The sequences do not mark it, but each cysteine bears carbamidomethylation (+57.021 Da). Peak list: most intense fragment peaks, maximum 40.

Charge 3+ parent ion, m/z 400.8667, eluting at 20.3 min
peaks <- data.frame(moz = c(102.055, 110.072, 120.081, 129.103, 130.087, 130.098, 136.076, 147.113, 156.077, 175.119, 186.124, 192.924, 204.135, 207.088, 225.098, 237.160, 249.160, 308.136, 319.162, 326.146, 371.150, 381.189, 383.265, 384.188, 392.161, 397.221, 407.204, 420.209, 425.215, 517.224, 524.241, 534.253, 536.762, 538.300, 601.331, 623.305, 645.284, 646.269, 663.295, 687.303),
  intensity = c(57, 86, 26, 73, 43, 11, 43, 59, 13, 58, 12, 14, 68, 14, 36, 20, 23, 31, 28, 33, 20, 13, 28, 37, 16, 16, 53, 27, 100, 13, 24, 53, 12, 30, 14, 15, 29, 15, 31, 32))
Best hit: HSTVLENTDGK (confidence 99%)
Mods: none
Molecular formula: C49H81N15O20
Calculated mass: 1199.5782 Da
Species: Homo sapiens
Fragment annotation: 102.055 -> E immonium, 110.072 -> H immonium, 129.103 -> y1-H2O+, 130.087 -> y1-NH3+, 147.113 -> y1+, 186.124 -> y2-H2O+, 204.135 -> y2+, 207.088 -> b2-H2O+, 225.098 -> b2+, 308.136 -> b3-H2O+, 319.162 -> y3+, 326.146 -> b3+, 397.221 -> a4+, 407.204 -> b4-H2O+, 420.209 -> y4+, 425.215 -> b4+, 517.224 -> y5-NH3+, 534.253 -> y5+, 538.300 -> b5+, 645.284 -> y6-H2O+, 646.269 -> y6-NH3+, 663.295 -> y6+

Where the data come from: Species of origin: Homo sapiens. Experimental condition: material: saliva; clinical group: healthy; fraction: 6. Enzymatic digestion was performed using trypsin. Fragmented by HCD.